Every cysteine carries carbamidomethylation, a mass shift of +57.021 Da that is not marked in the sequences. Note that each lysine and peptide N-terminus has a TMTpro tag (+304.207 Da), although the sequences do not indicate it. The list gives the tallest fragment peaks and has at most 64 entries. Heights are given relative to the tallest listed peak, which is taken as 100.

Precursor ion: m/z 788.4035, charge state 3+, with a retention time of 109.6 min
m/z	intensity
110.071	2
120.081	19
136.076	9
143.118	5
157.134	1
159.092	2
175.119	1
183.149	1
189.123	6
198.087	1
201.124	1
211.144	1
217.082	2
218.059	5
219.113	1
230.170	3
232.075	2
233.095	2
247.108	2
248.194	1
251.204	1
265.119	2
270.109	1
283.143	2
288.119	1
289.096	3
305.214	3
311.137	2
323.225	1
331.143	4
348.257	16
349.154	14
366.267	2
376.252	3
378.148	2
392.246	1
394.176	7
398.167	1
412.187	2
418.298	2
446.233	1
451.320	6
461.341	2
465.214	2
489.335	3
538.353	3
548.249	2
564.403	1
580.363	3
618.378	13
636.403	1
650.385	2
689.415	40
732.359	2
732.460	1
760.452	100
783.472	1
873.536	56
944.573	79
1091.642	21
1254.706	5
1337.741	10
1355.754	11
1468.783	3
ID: ALEAALAFYTMLSEAGACGL
Probability: 99%
Also possible: none close
Modifications: only the fixed ones; Molecular formula: C99[13C]7H168N22[15N]2O32S2; Precursor mass error: +0.6 ppm; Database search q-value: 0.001; Protein's organism: Rattus norvegicus; Neutral mass: 2362.189 Da; Order taken from the database: M11-E14, A15-A17, G19-L20
Annotation: 120.08 (Imm-F), 136.08 (Imm-Y), 189.12 (y2), 201.12 (internal LS), 217.08 (internal SE), 218.06 (internal CG), 219.11 (internal AF), 232.08 (internal AC), 233.10 (internal TM), 247.11 (internal YT-H2O), 265.12 (internal YT), 270.11 (internal SEA-H2O), 283.14 (internal FY-CO), 288.12 (internal SEA), 289.10 (internal GAC), 305.21 (whole tag), 311.14 (internal FY), 331.14 (y3-H2O), 348.26 (a1), 349.15 (y3), 376.25 (b1), 394.18 (internal FYT-H2O), 412.19 (internal FYT), 461.34 (a2), 489.34 (b2), 548.25 (y6), 618.38 (b3), 689.42 (b4), 732.46 (a5), 760.45 (b5), 873.54 (b6), 944.57 (b7), 1091.64 (b8), 1254.71 (b9), 1337.74 (b10-H2O), 1355.75 (b10), 1468.78 (b11-H2O)

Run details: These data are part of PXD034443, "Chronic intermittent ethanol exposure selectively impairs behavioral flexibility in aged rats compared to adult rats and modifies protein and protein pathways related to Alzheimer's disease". Organism(s): Rattus norvegicus. Recorded for this sample: material: hippocampus; time: young adult (8 weeks old at start); tmt mix: ethanol gavage and water gavage rats; fraction: 22. Protein cleavage by trypsin. Data acquired on Q Exactive HF.